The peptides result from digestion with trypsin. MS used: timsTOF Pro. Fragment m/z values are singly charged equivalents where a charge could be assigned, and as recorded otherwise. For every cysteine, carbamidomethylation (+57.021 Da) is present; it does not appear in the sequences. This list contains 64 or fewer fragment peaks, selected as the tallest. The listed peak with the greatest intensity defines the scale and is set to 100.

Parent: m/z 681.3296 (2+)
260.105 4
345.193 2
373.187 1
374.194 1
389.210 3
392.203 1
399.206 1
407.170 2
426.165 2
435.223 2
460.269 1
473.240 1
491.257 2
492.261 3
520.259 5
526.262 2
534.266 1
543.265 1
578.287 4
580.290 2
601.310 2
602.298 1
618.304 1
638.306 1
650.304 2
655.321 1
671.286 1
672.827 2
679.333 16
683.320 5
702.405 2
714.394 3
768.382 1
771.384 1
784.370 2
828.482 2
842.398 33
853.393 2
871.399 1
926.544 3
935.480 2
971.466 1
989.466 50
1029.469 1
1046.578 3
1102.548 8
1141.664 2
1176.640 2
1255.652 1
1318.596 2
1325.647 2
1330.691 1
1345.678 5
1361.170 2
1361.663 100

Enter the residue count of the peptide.
Length: 13 residues.

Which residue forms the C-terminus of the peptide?
Arginine, R.

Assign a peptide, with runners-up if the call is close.
GAMIFYTSGTTGR - 99%

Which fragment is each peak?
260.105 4 b3
345.193 2 a4
373.187 1 b4
374.194 1 ?
389.210 3 ?
392.203 1 ?
399.206 1 ?
407.170 2 ?
426.165 2 ?
435.223 2 ?
460.269 1 ?
473.240 1 y5-H2O
491.257 2 y5
492.261 3 a5
520.259 5 b5
526.262 2 ?
534.266 1 ?
543.265 1 y10-NH3^2
578.287 4 y6
580.290 2 ?
601.310 2 ?
602.298 1 ?
618.304 1 ?
638.306 1 ?
650.304 2 ?
655.321 1 a6
671.286 1 ?
672.827 2 ?
679.333 16 y7
683.320 5 b6
702.405 2 ?
714.394 3 ?
768.382 1 ?
771.384 1 ?
784.370 2 b7
828.482 2 ?
842.398 33 y8
853.393 2 b8-H2O
871.399 1 b8
926.544 3 ?
935.480 2 ?
971.466 1 ?
989.466 50 y9
1029.469 1 b10
1046.578 3 ?
1102.548 8 y10
1141.664 2 ?
1176.640 2 ?
1255.652 1 ?
1318.596 2 ?
1325.647 2 ?
1330.691 1 ?
1345.678 5 ?
1361.170 2 ?
1361.663 100 ?